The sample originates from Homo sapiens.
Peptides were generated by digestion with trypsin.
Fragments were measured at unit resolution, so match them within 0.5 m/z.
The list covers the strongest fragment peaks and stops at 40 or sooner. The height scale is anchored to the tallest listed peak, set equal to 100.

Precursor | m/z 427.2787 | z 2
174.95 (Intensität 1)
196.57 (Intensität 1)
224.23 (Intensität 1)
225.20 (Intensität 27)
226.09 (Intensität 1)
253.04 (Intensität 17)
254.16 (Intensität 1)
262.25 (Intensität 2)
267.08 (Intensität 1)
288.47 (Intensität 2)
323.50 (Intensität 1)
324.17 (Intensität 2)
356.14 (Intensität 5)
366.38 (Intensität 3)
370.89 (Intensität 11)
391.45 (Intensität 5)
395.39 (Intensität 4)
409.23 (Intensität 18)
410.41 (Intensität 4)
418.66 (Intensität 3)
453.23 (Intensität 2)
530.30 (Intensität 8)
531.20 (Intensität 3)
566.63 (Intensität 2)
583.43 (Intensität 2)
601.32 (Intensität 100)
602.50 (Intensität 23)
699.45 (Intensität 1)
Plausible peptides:
1. (+26)-LLAEILR | 65%
Fragment annotation:
174.95 (Intensität 1) (?)
196.57 (Intensität 1) (?)
224.23 (Intensität 1) (?)
225.20 (Intensität 27) (a2)
226.09 (Intensität 1) (?)
253.04 (Intensität 17) (b2)
254.16 (Intensität 1) (?)
262.25 (Intensität 2) (?)
267.08 (Intensität 1) (?)
288.47 (Intensität 2) (?)
323.50 (Intensität 1) (?)
324.17 (Intensität 2) (?)
356.14 (Intensität 5) (?)
366.38 (Intensität 3) (?)
370.89 (Intensität 11) (?)
391.45 (Intensität 5) (?)
395.39 (Intensität 4) (?)
409.23 (Intensität 18) (?)
410.41 (Intensität 4) (?)
418.66 (Intensität 3) (?)
453.23 (Intensität 2) (?)
530.30 (Intensität 8) (y4)
531.20 (Intensität 3) (y4 13C)
566.63 (Intensität 2) (?)
583.43 (Intensität 2) (?)
601.32 (Intensität 100) (y5)
602.50 (Intensität 23) (y5 13C)
699.45 (Intensität 1) (?)